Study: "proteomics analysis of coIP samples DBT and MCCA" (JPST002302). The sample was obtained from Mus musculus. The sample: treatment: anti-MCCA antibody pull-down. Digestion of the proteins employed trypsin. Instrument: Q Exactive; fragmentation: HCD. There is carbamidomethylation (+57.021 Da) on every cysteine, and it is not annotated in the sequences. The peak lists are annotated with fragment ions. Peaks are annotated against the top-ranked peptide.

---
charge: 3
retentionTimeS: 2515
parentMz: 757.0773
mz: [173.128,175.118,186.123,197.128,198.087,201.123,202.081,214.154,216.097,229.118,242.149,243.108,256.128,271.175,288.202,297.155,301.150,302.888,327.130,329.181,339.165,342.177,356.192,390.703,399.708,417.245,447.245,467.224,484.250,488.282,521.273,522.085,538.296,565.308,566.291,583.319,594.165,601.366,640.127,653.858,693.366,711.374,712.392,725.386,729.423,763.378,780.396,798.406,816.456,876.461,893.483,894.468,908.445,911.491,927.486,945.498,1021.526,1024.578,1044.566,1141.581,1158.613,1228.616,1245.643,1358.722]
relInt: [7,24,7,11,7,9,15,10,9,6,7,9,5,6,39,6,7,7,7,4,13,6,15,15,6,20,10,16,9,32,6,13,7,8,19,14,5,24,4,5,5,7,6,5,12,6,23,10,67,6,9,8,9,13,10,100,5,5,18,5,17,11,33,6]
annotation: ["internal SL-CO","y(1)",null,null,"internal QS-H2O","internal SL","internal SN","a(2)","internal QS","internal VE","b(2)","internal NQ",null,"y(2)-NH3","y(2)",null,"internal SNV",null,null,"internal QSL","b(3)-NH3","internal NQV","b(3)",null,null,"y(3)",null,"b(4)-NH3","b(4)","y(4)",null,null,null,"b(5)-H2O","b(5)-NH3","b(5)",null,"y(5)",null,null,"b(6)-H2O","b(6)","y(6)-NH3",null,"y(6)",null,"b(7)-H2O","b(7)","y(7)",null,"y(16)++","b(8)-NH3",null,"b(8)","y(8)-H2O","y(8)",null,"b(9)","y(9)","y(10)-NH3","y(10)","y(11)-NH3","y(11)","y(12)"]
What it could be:
* QLNQVQSLISNVESQLAEIR [confident]
Elemental formula: C96H165N29O34; Share of listed intensity explained: 83%; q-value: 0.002; Precursor neutral mass: 2268.210 Da; Cleavage: one end was not made by the enzyme; Residues whose order the peaks leave open: Q1-L2